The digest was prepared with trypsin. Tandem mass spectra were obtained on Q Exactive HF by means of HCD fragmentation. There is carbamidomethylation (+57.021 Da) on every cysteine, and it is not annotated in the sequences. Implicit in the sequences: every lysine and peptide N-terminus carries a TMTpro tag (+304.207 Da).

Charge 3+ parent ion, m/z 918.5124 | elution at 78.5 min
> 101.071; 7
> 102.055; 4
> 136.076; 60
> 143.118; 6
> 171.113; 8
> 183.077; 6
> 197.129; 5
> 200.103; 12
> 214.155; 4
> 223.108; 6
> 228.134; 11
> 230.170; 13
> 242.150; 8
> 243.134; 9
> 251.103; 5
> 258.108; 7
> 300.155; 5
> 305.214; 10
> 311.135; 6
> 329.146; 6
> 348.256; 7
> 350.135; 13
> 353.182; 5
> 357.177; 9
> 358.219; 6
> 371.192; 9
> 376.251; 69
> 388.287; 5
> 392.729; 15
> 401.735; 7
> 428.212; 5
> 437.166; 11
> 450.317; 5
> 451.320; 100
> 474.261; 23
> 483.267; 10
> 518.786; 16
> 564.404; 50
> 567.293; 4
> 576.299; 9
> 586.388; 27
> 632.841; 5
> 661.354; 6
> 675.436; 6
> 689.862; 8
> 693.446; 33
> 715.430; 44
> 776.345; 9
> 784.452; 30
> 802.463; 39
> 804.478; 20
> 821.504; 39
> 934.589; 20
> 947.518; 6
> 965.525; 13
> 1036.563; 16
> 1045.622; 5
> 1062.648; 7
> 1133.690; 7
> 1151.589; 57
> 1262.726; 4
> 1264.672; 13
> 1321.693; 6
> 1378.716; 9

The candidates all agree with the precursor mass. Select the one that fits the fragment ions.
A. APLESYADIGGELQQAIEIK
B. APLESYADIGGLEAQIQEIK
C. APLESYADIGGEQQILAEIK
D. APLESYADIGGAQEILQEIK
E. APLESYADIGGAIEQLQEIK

It's B: APLESYADIGGLEAQIQEIK. Matched b and y ions stand at 14 for A, 18 for B, 13 for C, 15 for D and 16 for E.

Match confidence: 0.99
Matched peaks: imm. Q at 101.071 | imm. E at 102.055 | imm. Y at 136.076 | int IG-CO at 143.118 | int IG at 171.113 | int AQ at 200.103 | int QI-CO at 214.155 | int SY-CO at 223.108 | int IGG at 228.134 | int QI at 242.150 | int LE at 243.134 | int SY at 251.103 | int QE at 258.108 | int ADI at 300.155 | intact tag at 305.214 | int EAQ-H2O at 311.135 | int EAQ at 329.146 | a1 at 348.256 | int YAD at 350.135 | int IQE-H2O at 353.182 | int ADIG at 357.177 | int IQE at 371.192 | b1 at 376.251 | int SYAD at 437.166 | y1 at 451.320 | y2 at 564.404 | b3 at 586.388 | y3-H2O at 675.436 | y3 at 693.446 | b4 at 715.430 | b5-H2O at 784.452 | b5 at 802.463 | y4-NH3 at 804.478 | y4 at 821.504 | y5 at 934.589 | b6-H2O at 947.518 | b6 at 965.525 | b7 at 1036.563 | y6-NH3 at 1045.622 | y6 at 1062.648 | y7 at 1133.690 | b8 at 1151.589 | y8 at 1262.726 | b9 at 1264.672 | b10 at 1321.693 | b11 at 1378.716